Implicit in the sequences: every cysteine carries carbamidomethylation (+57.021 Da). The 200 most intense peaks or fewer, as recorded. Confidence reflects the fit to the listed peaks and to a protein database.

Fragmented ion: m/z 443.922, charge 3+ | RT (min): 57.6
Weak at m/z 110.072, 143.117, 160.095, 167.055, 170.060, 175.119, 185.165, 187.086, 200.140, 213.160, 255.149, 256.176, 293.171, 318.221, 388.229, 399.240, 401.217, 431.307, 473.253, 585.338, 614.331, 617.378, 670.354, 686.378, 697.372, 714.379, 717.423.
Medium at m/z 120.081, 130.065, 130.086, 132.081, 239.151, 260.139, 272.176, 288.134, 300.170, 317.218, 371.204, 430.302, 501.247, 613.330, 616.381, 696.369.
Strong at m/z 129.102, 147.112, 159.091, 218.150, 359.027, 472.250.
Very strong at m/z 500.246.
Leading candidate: VRDEITWLVAK, 0.99
Formula: C61H100N16O17 | Calculated monoisotopic mass: 1328.7452 Da | Matched intensity: 86% | Cleavages seen: 9 of 10 | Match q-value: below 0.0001 | Neutral mass: 1328.744 Da | Residues whose order the peaks leave open: V1-R2
Fragment assignments: b4 (500.25), imm W (159.09), y2 (218.15), a4 (472.25), y1 (147.11), y1-18 (129.10), y3 (317.22), y4 (430.30), b4 M+1 (501.25), b2-17(2+) (120.08), int(TW) (288.13), b5 (613.33), b3 (371.20), y1-17 (130.09), int(WL) (300.17), int(WL-28) (272.18), y5 (616.38), b6-18 (696.37), b2-17 (239.15), int(TW-28) (260.14), int(LV-28) (185.17), a4 M+1 (473.25), a5 (585.34), b5 M+1 (614.33), int(LV) (213.16), int(ITW) (401.22), b6 (714.38), y2-18 (200.14), a6 (686.38), imm W M+1 (160.10), b6-18 M+1 (697.37), y6 (717.42), y4 M+1 (431.31), y3 M+1 (318.22), b2 (256.18), int(WLV) (399.24)

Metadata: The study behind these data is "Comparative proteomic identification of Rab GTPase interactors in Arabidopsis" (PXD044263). Sample origin: Arabidopsis thaliana. Experimental condition: strain: Col-0; material: roots; treatment: naphthyl acetic acid; dose: 5 µM; time: 3 days after treatment (17 days growth); medium: 0.3x Murashige and Skoog, 1% sucrose, liquid; extract: anti-GFP co-immunoprecipitation of crosslinked microsomes. Proteins were digested with trypsin. Data were collected on Q Exactive.